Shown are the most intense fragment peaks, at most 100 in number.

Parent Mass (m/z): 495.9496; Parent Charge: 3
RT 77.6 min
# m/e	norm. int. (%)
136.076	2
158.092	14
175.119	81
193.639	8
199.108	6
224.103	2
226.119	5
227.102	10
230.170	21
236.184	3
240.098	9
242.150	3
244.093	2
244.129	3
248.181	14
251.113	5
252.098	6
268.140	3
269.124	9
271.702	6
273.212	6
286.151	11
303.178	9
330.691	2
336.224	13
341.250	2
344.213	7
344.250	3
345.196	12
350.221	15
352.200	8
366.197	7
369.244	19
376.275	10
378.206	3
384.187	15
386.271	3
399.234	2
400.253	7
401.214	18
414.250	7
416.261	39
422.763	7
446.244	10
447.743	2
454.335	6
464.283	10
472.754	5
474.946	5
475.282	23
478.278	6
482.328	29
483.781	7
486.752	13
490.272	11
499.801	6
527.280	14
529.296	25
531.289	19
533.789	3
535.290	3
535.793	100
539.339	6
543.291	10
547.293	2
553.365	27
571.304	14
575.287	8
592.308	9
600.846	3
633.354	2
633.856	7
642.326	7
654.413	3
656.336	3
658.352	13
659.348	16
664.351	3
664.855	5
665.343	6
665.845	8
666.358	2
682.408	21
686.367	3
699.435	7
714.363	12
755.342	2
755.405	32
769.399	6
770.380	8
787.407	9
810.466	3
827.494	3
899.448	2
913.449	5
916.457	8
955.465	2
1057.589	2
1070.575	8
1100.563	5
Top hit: [TMT6plex]-RLAEQQDLQR
P(correct): 99%
Modified residues: a TMT 6/10/11-plex tag on the N-terminus
Calculated mass: 1484.8262 Da
Mass error: +0.5 ppm
Bonds covered: 7 of 9
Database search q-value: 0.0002
Organism: Homo sapiens
Matched peaks:
* 158.092 = y1-17
* 175.119 = y1
* 193.639 = b1^2
* 230.170 = tag ion
* 242.150 = internal LQ
* 244.093 = internal QD
* 286.151 = y2-17
* 303.178 = y2
* 350.221 = b4^2
* 386.271 = b1
* 399.234 = y3-17
* 414.250 = b5^2
* 416.261 = y3
* 478.278 = b6^2
* 482.328 = b2-17
* 490.272 = parent-17^3
* 527.280 = b7-17^2
* 531.289 = y4
* 535.793 = b7^2
* 553.365 = b3-17
* 642.326 = y5-17
* 659.348 = y5
* 682.408 = b4-17
* 699.435 = b4
* 769.399 = y6-18
* 770.380 = y6-17
* 787.407 = y6
* 810.466 = b5-17
* 827.494 = b5
* 1070.575 = b7
* 1100.563 = y9

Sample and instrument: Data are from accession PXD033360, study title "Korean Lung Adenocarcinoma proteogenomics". Species: Homo sapiens. Experimental condition: material: lung tissue; clinical group: never-smoker lung adenocarcinoma without EGFR or ALK alteration; extract: tryptic peptides, high-pH reversed-phase fraction, global proteome; fraction: 4. The enzyme used for digestion was trypsin. MS2 spectra: HCD, acquired on Q Exactive.